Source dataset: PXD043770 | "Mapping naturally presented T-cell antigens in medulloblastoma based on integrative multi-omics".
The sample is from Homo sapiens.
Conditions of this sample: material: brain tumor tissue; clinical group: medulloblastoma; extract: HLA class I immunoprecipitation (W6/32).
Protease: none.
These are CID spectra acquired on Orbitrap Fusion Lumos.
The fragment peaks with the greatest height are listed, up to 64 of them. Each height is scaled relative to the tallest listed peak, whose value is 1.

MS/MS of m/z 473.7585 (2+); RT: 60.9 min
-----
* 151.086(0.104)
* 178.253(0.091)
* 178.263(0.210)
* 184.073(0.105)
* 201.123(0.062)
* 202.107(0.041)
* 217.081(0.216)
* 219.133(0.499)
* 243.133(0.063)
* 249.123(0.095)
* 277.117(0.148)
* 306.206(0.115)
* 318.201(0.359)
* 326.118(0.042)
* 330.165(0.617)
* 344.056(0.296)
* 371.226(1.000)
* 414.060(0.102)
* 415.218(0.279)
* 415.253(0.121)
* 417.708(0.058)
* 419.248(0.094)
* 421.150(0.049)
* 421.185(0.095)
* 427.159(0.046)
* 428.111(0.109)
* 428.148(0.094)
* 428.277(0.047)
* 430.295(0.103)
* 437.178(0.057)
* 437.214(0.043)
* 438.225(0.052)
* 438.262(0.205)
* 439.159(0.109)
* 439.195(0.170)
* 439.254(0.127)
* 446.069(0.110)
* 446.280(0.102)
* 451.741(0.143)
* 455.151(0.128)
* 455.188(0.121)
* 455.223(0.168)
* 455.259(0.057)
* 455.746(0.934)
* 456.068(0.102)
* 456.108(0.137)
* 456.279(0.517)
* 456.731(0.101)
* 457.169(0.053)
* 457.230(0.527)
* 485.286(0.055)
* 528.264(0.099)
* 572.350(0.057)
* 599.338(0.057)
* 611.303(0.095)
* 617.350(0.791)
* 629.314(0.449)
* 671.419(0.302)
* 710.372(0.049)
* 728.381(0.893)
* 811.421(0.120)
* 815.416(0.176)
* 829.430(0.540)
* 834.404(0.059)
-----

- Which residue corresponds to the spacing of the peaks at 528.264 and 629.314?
  The step is 101.050; threonine (T) has residue mass 101.048 and matches it.

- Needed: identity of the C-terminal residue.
  The residue is valine (V).

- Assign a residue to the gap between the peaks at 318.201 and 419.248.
  The observed gap, 101.047, agrees with the residue mass of threonine (T), 101.048.

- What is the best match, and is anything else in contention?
  SELPTTVTV
Conf.: 99%

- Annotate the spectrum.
  y2-H2O: 201.123
b2: 217.081
y2: 219.133
y3: 318.201
b3: 330.165
y4: 419.248
b5: 528.264
y6-H2O: 599.338
b6-H2O: 611.303
y6: 617.350
b6: 629.314
b7-H2O: 710.372
b7: 728.381
b8-H2O: 811.421
b8: 829.430

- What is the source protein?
  Nuclear respiratory factor 1 (NRF1, Q16656), residues 335 to 343.

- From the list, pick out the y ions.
  y2, y3, y4 and y6.